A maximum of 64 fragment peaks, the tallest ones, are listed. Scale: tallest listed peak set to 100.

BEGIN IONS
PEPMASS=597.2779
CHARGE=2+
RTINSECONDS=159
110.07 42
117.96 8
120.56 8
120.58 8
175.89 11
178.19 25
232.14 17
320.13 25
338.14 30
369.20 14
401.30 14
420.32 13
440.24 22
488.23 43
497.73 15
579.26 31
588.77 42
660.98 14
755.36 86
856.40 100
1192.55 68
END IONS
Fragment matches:
y2	232.14
y3	369.20
y4	440.24
y6	755.36
y7	856.40
b3	338.14
y8-H2O(2+)	488.23
b3-H2O	320.13
precursor-NH3(2+)	588.77
H immonium	110.07
Sequences that fit:
1. EAHTWEAHGR	0.99
Molecular formula: C51H72N18O16
Calculated mass: 1192.5374 Da
Intensity explained: 66%
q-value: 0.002
Measured neutral mass: 1192.541 Da

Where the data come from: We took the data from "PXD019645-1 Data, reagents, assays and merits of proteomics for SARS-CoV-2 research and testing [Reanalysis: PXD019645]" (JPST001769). The digest was prepared with trypsin. The measurements were made on Orbitrap Fusion Lumos.